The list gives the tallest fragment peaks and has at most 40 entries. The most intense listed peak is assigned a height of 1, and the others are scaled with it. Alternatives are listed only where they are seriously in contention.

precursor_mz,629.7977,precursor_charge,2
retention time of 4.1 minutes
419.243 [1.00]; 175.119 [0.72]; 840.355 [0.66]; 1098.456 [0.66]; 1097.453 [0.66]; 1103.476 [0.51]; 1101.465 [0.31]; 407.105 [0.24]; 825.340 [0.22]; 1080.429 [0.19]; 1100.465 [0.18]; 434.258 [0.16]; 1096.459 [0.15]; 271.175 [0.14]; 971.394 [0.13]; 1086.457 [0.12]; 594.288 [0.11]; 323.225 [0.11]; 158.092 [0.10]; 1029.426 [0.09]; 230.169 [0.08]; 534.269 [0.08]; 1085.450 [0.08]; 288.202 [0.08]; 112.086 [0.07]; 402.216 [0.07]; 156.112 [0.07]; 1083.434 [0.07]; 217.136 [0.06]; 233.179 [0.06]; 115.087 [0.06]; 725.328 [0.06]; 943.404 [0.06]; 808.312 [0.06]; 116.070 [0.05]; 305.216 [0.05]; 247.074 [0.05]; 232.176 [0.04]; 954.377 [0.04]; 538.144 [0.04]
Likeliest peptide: (tmtpro)-EC(cam)MDMLR (99%)
Calculated mass: 1257.5840 Da | Bond coverage: 6 of 6 | From protein: Glutaminase kidney isoform, mitochondrial (GLS, O94925) | Location: 177-183 | Species: Homo sapiens | Observed mass: 1257.581 Da
Peak labels: 175.119 is y1 +R, 288.202 is y2 +L, 419.243 is y3 +M, 534.269 is y4 +D, 825.340 is y6 +C(cam)M, 434.258 is b1 +(tmtpro)-E, 594.288 is b2 +C(cam), 725.328 is b3 +M, 840.355 is b4 +D, 971.394 is b5 +M, 158.092 is y1-NH3, 271.175 is y2-NH3, 402.216 is y3-NH3, 808.312 is y6-NH3, 943.404 is a5, 247.074 is int. MD, 407.105 is int. C(cam)MD, 538.144 is int. C(cam)MDM, 112.086 is Imm-R-NH3, 305.216 is tag ion

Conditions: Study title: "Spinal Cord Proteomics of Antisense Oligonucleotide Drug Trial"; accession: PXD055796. Species: Homo sapiens. Sample details: run type: fraction series; material: spinal cord tissue; extract: high-pH reversed-phase peptide fraction; fraction: 55. Protein digestion was performed with trypsin. MS/MS on Orbitrap Astral, fragmentation by HCD.